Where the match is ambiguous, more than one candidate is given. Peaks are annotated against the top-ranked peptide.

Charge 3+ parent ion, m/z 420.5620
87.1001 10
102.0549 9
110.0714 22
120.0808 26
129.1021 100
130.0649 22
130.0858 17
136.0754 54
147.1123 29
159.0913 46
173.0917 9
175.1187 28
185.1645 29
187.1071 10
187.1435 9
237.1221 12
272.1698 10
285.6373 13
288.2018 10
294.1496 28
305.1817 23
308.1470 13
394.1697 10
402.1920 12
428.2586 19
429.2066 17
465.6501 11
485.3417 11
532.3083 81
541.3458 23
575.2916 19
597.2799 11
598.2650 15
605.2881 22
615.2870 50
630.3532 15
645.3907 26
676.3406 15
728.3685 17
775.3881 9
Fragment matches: 102.0549 Imm-E; 129.1021 y1-H2O; 130.0858 y1-NH3; 147.1123 y1; 159.0913 Imm-W; 272.1698 a3; 305.1817 y3; 308.1470 b5²⁺; 429.2066 b4; 532.3083 y5; 597.2799 b5-H2O; 598.2650 b5-NH3; 615.2870 b5; 645.3907 y6; 728.3685 b6
Best hit: KGNEWILNGTK - firm, 99%
Chemical formula: C56H90N16O17 | Theoretical neutral mass: 1258.6670 Da | Precursor error: -2.2 ppm | Matched intensity: 51% | Bonds covered: 5 of 10 | Species: Nasonia vitripennis | Precursor neutral mass: 1258.664 Da | Order not shown by the fragments: K1-E4, L7-N8, G9-T10

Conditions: In terms of species, the sample is from Nasonia vitripennis. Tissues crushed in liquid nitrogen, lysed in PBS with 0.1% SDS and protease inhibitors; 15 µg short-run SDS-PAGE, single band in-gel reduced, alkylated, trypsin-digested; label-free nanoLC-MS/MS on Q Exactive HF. The protein sample was treated with trypsin for digestion. Source instrument: Q Exactive HF.